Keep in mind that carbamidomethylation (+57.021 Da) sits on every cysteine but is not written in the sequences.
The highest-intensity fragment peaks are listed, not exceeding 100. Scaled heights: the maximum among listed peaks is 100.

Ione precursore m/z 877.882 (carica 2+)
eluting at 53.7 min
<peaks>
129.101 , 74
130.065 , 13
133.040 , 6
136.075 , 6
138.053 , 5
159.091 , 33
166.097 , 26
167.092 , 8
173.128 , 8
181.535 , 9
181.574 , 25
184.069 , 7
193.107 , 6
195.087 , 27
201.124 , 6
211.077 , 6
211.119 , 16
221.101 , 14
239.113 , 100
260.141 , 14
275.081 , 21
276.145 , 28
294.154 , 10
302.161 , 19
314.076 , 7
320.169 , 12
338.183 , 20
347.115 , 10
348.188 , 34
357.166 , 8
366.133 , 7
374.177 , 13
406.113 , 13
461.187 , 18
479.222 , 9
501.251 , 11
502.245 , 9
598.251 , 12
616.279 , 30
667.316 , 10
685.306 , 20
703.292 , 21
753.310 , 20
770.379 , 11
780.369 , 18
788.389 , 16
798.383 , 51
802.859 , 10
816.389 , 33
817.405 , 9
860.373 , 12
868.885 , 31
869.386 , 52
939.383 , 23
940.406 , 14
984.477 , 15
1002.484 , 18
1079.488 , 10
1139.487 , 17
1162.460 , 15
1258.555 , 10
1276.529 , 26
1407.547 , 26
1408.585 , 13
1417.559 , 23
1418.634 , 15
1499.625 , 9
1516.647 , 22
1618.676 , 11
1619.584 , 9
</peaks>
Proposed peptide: HTVYDSIWCNMKSN (confidence 99%)
Calculated monoisotopic mass: 1753.7552 Da | Bond coverage: 9 of 13 | Taxon: Homo sapiens
Fragment ions: 136.075 -> immonium Y | 159.091 -> immonium W | 173.128 -> int TV-CO | 201.124 -> int TV | 211.119 -> a2 | 221.101 -> b2-H2O | 239.113 -> b2 | 260.141 -> int MK | 275.081 -> int CN | 320.169 -> b3-H2O | 338.183 -> b3 | 347.115 -> int WC | 348.188 -> y3 | 461.187 -> y7-H2O^2 | 479.222 -> y4 | 501.251 -> b4 | 598.251 -> b5-H2O | 616.279 -> b5 | 685.306 -> b6-H2O | 703.292 -> b6 | 753.310 -> y6 | 788.389 -> a7 | 798.383 -> b7-H2O | 802.859 -> b13-H2O^2 | 816.389 -> b7 | 868.885 -> p-H2O^2 | 869.386 -> p-NH3^2 | 939.383 -> y7 | 984.477 -> b8-H2O | 1002.484 -> b8 | 1139.487 -> y9 | 1258.555 -> b10-H2O | 1276.529 -> b10 | 1499.625 -> y12-NH3 | 1516.647 -> y12

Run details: The sample analysed here came from Homo sapiens. Conditions of this sample: material: tear fluid; extract: endogenous peptides (10 kDa filtrate). Enzyme: none (no digestion step). Fragmentation: HCD; instrument: Orbitrap Eclipse.